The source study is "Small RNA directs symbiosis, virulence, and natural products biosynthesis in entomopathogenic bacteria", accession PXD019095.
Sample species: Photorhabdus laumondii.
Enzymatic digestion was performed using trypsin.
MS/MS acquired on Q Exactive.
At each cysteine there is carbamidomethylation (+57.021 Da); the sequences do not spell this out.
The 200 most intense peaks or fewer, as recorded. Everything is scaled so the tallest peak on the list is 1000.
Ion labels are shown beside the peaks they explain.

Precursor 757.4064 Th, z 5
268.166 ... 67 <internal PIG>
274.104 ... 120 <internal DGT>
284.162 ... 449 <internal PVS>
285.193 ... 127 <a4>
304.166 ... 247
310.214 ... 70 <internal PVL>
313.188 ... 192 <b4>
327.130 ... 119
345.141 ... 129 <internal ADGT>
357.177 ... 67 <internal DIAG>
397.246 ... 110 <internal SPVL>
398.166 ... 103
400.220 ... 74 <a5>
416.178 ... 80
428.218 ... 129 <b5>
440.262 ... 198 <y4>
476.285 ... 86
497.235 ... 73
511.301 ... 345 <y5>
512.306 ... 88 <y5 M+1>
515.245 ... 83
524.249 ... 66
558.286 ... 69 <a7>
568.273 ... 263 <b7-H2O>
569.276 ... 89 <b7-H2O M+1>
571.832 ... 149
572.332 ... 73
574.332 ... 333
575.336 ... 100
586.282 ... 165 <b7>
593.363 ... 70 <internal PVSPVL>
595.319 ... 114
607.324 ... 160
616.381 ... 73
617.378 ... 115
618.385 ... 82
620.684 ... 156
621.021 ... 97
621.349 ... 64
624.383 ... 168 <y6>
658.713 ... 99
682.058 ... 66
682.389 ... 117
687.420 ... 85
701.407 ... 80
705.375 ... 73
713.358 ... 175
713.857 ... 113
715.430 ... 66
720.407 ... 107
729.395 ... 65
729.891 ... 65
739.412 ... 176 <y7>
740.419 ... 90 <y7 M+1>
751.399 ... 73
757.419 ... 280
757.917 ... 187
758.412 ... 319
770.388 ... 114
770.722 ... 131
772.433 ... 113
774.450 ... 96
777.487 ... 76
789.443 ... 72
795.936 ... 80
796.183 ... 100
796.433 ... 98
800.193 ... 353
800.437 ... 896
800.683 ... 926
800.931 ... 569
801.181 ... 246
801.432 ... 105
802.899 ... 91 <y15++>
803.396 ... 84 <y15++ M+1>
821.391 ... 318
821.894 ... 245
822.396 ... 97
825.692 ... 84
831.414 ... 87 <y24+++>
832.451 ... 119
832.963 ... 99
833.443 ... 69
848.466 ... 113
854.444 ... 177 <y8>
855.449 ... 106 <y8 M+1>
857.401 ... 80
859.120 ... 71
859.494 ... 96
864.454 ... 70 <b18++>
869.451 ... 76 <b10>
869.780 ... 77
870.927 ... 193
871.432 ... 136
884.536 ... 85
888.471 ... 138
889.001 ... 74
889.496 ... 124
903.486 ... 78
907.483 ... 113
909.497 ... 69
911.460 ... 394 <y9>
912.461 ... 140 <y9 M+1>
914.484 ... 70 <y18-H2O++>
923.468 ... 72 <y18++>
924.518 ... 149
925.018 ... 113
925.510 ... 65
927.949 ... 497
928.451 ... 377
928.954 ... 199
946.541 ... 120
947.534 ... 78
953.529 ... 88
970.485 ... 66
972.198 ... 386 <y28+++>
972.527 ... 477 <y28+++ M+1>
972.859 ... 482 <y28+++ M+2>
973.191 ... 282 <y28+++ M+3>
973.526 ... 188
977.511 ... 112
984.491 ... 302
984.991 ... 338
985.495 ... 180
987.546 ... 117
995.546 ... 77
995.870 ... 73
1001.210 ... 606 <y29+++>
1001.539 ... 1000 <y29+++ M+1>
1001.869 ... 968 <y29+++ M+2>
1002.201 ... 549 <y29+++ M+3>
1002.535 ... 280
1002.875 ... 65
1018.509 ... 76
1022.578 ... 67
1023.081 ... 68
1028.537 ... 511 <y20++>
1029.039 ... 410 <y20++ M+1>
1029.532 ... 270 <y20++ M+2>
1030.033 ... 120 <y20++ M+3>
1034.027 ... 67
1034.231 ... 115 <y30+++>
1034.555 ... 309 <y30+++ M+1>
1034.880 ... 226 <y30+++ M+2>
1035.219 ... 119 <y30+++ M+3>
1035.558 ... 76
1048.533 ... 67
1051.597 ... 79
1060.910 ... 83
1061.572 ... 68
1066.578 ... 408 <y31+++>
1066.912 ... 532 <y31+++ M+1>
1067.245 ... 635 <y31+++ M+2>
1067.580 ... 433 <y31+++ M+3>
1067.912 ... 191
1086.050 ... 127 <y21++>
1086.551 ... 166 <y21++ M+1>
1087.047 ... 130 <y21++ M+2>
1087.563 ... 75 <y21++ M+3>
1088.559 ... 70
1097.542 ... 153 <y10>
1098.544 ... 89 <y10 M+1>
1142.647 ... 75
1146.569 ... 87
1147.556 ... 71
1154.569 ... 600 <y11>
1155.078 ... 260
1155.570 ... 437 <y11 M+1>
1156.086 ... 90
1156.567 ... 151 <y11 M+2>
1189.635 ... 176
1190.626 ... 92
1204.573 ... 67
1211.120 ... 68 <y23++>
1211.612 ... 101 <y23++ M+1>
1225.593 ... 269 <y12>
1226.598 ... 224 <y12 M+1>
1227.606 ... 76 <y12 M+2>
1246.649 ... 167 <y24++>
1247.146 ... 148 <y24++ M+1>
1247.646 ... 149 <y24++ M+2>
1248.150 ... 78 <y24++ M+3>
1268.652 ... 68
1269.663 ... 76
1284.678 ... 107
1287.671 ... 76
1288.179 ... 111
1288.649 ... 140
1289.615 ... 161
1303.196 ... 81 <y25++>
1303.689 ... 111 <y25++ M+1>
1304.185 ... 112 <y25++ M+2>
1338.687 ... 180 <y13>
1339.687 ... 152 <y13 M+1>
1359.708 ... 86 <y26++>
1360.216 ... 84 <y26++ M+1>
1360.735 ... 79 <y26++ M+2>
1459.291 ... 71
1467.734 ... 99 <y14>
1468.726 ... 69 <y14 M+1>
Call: GLAADGTPVSPVLIALHDPIGIAHELAGWGDDIAGVHK (99%)
PTMs: none | Chemical formula: C171H268N46O51 | Monoisotopic mass: 3781.9792 Da | Precursor mass error: +4.3 ppm | Matched intensity: 51% | Backbone bonds with an ion: 25 of 37 | From protein: Toxin VasX N-terminal region domain-containing protein (GPY51_13070, A0A6L9JLS8) | Position in protein: 251-288 | Protein's organism: Photorhabdus laumondii | Observed mass: 3781.996 Da | Stretches of unproven order: G1-A4, G6-T7, P11-V12, L16-H17, P19-I20, G21-A23, G35-K38